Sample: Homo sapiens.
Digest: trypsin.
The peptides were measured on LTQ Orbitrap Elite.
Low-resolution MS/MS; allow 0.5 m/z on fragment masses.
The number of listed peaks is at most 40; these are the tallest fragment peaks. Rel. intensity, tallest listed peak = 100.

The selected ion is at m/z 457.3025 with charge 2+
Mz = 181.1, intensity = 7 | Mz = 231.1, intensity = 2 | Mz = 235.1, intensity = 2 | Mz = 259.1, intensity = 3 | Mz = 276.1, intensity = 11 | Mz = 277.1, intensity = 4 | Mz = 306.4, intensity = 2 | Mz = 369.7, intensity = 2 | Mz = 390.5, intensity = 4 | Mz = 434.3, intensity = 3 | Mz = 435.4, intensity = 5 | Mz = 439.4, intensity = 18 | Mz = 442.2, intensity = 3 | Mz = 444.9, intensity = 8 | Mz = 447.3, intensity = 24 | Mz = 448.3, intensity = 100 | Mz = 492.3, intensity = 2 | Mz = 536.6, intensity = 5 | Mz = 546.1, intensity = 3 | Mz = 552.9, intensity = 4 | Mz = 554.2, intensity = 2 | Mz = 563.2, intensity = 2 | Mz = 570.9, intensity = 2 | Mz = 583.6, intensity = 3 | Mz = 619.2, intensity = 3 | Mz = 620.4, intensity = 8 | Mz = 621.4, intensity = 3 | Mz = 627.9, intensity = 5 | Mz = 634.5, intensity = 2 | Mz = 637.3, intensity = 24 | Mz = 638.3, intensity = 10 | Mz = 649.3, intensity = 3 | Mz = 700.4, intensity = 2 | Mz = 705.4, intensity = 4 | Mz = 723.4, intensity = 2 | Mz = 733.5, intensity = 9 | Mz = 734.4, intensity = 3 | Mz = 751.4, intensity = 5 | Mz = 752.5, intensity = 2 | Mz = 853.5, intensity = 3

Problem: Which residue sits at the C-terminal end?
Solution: Residue: arginine (R).

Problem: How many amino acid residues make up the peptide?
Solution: Residue count: 8.

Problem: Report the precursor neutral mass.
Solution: It comes to 912.590 Da, via (m/z − 1.00728) × 2.

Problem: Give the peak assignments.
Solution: prec-H2O(2+) (448.3); b2 (276.1); b7 (733.5); y1 (181.1); y7 (751.4); a7 (705.4); b4 (434.3); b2-NH3 (259.1); y7 13C (752.5)

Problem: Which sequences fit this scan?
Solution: {"R[+6.0201]LASSVLR[+6.0201]": "99%"}

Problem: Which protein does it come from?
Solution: Large ribosomal subunit protein eL19 (RPL19, P84098), residues 9 to 16.

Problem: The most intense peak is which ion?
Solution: m/z 448.3 is assigned as prec-H2O(2+), that is, the whole peptide after loss of water.